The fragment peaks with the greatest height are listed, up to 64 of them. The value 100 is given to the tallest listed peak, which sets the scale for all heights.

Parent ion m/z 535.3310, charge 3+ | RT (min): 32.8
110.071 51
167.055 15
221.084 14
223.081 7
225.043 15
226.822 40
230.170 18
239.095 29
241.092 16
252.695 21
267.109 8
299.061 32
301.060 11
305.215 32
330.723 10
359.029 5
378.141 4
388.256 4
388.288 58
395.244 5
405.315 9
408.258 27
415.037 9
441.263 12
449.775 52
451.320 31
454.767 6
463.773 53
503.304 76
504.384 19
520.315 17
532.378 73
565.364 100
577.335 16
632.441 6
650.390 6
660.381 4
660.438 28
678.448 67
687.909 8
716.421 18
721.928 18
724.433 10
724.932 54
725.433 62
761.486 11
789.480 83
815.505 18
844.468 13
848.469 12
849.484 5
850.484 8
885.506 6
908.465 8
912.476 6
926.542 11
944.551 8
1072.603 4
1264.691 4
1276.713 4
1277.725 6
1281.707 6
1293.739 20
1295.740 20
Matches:
* K(+304.21)VQEHLNK(+304.21) (80%)
* (+304.21)-KVQEHLNK(+304.21) (10%)
Precursor neutral mass: 1602.971 Da
Ion assignments, assuming the first:
- 565.36: y2
- 789.48: b4
- 532.38: b2
- 678.45: y3
- 463.77: b5^2
- 110.07: Imm-H
- 305.22: tag ion
- 451.32: y1
- 660.44: b3
- 408.26: y4^2
- 504.38: a2
- 815.51: y4
- 520.32: b6^2
- 577.34: b7^2
- 926.54: b5
- 761.49: a4
- 330.72: b3^2
- 405.32: a1
- 944.55: y5
- 267.11: internal-EH
- 454.77: b5-H2O^2
- 632.44: a3
- 395.24: b4^2
- 1072.60: y6

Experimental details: The peptides result from digestion with trypsin. The spectra were recorded on Orbitrap Fusion Lumos.